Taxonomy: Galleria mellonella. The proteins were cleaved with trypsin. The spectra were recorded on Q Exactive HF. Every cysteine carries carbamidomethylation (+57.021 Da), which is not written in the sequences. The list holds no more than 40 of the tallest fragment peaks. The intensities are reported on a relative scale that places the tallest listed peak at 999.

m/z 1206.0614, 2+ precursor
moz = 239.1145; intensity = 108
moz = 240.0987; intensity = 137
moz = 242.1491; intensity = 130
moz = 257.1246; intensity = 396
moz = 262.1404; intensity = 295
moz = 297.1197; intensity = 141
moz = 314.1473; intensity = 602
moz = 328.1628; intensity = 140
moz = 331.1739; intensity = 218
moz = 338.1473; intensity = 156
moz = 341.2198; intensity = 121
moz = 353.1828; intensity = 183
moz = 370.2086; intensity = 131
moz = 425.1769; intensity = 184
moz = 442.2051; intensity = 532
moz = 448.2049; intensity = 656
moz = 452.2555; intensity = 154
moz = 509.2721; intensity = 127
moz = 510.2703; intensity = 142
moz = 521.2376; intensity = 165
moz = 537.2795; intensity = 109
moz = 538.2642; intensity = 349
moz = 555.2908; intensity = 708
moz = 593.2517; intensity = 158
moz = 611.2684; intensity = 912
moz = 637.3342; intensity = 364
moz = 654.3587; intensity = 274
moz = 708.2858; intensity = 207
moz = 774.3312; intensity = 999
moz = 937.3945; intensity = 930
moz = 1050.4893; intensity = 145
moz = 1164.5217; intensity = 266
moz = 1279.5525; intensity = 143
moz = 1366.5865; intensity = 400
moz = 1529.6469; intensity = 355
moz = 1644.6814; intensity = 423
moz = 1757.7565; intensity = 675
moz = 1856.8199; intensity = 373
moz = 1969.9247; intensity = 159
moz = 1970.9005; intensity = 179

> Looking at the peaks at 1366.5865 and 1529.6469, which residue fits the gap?
Spacing 163.0604 -> tyrosine (Y), residue mass 163.0633.

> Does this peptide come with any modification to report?
No reportable modification.

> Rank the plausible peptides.
NAQQLVLDYSDNIYYYGEDK, firm

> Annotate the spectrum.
{"262.1404": "y2", "448.2049": "y4", "611.2684": "y5", "774.3312": "y6", "937.3945": "y7", "1050.4893": "y8", "1164.5217": "y9", "1279.5525": "y10", "1366.5865": "y11", "1529.6469": "y12", "1644.6814": "y13", "1757.7565": "y14", "1856.8199": "y15", "1969.9247": "y16", "314.1473": "b3", "442.2051": "b4", "555.2908": "b5", "654.3587": "b6", "593.2517": "y5-H2O", "297.1197": "b3-NH3", "425.1769": "b4-NH3", "537.2795": "b5-H2O", "538.2642": "b5-NH3", "637.3342": "b6-NH3", "242.1491": "int. QL", "257.1246": "int. QQ", "328.1628": "int. AQQ", "341.2198": "int. QLV", "370.2086": "int. QQL"}

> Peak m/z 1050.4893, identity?
m/z 1050.4893, ion y8, the last 8 residues (IYYYGEDK), charge 1+.

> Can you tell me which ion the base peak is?
m/z 774.3312 is identified as y6, representing the last 6 residues (YYGEDK), charge 1+.